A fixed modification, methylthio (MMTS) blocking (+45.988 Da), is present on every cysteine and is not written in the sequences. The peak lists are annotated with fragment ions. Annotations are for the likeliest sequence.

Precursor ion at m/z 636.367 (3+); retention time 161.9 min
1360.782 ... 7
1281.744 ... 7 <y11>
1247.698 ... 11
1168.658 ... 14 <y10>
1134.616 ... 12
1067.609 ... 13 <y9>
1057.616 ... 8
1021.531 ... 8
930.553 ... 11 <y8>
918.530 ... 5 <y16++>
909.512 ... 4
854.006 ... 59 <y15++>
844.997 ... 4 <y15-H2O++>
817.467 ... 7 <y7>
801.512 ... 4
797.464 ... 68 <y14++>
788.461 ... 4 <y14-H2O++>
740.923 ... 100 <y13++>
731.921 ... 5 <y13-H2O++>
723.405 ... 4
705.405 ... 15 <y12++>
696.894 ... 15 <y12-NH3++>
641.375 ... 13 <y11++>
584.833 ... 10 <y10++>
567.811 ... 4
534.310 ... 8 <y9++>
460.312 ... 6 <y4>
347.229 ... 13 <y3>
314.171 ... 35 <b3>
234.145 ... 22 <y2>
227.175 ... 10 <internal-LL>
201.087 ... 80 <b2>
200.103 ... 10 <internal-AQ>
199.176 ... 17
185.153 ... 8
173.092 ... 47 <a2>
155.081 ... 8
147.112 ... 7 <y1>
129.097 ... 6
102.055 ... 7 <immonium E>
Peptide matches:
1. AELLAQLTHLDEILLSK, probability 99%
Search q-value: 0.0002
Neutral mass: 1906.079 Da
Residues whose order the peaks leave open: D11-I13

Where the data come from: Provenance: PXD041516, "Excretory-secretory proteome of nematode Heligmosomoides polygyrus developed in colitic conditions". Taxon: Heligmosomoides polygyrus bakeri. The study compares the excretory-secretory proteins of Heligmosomoides polygyrus bakeri fourth-stage larvae, males and females, that developed in mice with dextran sulphate sodium-induced colitis or in untreated control mice. Larvae were collected six days after infection, cultured by sex, and their secreted proteins identified by LC-MS/MS. Recorded for this sample: material: excretory-secretory products; time: L4 stage (6 days post infection). Digestion protease: trypsin. The instrument used was LTQ Orbitrap Elite.